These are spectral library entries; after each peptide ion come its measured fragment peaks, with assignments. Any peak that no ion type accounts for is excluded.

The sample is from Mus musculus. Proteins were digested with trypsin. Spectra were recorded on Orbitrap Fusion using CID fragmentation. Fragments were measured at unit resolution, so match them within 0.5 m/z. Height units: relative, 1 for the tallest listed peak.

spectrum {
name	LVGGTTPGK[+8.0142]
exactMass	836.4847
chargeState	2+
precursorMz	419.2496
185.20	0.13 [a2]
213.18	0.20 [b2]
270.27	0.04 [b3]
362.89	0.03 [y8^2]
607.42	0.03 [y7-H2O]
625.43	1.00 [y7]
}
Confidence in the match: 98%

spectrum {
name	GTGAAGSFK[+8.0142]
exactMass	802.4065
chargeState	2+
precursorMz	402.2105
159.08	0.04 [b2]
287.15	0.04 [b4]
323.27	0.04 [y7^2]
340.23	0.03 [b5-H2O]
358.25	0.04 [b5]
359.41	0.01 [b5 M+1]
371.33	0.10 [y3-H2O]
393.33	1.00 [prec-H2O^2]
446.28	0.08 [y4]
447.26	0.01 [y4 M+1]
517.35	0.12 [y5]
518.37	0.02 [y5 M+1]
588.31	0.03 [y6]
645.39	0.42 [y7]
646.36	0.07 [y7 M+1]
}
Confidence in the match: 99%

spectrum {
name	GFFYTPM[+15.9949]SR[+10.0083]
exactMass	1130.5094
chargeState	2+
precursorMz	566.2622
205.19	0.11 [b2]
352.15	0.36 [b3]
464.22	0.74 [y7^2]
515.12	0.46 [b4]
516.15	0.85 [y4]
517.05	0.12 [y4 M+1]
557.03	0.68 [prec-H2O^2]
616.29	0.53 [b5]
617.31	1.00 [y5]
618.23	0.17 [y5 M+1]
780.38	0.83 [y6]
927.37	0.45 [y7]
}
Confidence in the match: 99%